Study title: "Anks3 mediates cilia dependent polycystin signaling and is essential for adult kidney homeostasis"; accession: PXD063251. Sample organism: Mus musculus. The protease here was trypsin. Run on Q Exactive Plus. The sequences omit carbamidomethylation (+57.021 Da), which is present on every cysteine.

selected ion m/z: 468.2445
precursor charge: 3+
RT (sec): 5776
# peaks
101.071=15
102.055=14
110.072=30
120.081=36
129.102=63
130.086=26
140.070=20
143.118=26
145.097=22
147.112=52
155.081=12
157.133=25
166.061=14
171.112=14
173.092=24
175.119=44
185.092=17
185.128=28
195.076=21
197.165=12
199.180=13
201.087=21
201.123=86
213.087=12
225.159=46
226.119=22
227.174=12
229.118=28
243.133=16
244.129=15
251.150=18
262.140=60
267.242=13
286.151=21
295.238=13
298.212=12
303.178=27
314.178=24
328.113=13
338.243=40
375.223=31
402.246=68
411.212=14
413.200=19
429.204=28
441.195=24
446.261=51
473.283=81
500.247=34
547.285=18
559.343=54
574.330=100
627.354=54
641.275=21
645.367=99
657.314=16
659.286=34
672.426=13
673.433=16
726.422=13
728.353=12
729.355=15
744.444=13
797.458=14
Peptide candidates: {"ETDLEAVATAVQR": 0.99}
PTMs: none; Formula: C58H99N17O23; Error: +1.2 ppm; Share of listed intensity explained: 38%; Bond coverage: 7 of 12; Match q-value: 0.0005; Stretches of unproven order: E1-A6
Peak annotations: 574.33 y5, 645.37 y6, 473.28 y4, 402.25 y3, 627.35 y6-H2O, 175.12 y1, 659.29 b6, 303.18 y2, 441.20 b4-H2O, 314.18 y6-H2O(2+), 226.12 ATA-H2O internal, 641.28 b6-H2O, 286.15 y2-NH3, 101.07 immonium Q, 244.13 ATA internal, 102.06 a1, 797.46 y8-H2O, 726.42 y7-H2O, 328.11 b3-H2O, 213.09 b2-H2O